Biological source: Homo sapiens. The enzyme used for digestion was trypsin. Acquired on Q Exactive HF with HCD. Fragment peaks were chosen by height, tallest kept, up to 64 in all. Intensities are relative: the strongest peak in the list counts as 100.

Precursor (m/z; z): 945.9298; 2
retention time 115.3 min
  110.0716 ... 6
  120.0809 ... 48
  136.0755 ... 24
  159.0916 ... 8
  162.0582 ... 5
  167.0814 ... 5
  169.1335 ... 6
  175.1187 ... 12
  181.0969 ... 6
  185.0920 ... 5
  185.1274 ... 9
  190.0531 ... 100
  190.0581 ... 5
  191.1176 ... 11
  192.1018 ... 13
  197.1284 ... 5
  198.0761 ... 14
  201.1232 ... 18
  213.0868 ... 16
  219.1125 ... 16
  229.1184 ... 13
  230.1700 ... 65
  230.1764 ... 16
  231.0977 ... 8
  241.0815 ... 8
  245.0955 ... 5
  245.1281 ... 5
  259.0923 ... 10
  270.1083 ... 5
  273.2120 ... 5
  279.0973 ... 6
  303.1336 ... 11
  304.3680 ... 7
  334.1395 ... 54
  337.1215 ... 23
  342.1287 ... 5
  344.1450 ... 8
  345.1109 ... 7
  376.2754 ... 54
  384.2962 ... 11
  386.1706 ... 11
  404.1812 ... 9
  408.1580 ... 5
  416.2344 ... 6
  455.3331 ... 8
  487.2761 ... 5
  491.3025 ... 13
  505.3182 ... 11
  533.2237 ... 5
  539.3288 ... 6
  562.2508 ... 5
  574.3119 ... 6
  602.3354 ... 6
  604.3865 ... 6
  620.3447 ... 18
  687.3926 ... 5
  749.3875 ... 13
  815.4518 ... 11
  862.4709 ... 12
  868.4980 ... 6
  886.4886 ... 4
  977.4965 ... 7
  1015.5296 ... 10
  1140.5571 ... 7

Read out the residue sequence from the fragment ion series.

At charge 2+, a precursor m/z of 945.9298 gives a neutral mass of 1889.845 Da.

y ions read from the C-terminal end; the starting point is water plus a proton (19.018):
y1 376.2754: +357.2576 = K(+229.16)
y2 491.3025: +115.0271 = D
y3 620.3447: +129.0422 = E
y4 749.3875: +129.0428 = E
y5 862.4709: +113.0834 = L/I
y6 977.4965: +115.0256 = D
y7 1140.5571: +163.0606 = Y
Step from the final y ion to the whole peptide (MH+): 750.30 = a stretch of undetermined residues

b-ion series, N-terminus onward, starting at 1.007 (a proton):
b1 190.0531: +189.0458 = M(+15.99) with the terminal +42.01
b2 337.1215: +147.0684 = F
b3 408.1580: +71.0365 = A

Across the two ladders, b 408.1580 to the complement of y 1140.5571: 343.14 = a stretch of undetermined residues

So far the sequence reads (+42.01)-M(+15.99)FA<gap 343.14>YDLEEDK(+229.16), with masses in place of the unread parts. Any L could be I.

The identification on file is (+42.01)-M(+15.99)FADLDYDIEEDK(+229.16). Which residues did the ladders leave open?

343.14: DLD, 343.138 by calculation
Total: 1889.844 Da calculated, 1889.845 Da from the precursor.

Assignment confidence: almost certain
Peak annotations: y1+ (376.2754) | y2+ (491.3025) | y3+ (620.3447) | y4+ (749.3875) | y5+ (862.4709) | y6+ (977.4965) | y7+ (1140.5571) | b1+ (190.0531) | b2+ (337.1215) | b3+ (408.1580) | y3-H2O+ (602.3354) | a1+ (162.0582) | int FAD (334.1395) | int DLD (344.1450) | Imm-F (120.0809) | Imm-Y (136.0755) | tag ion (230.1700)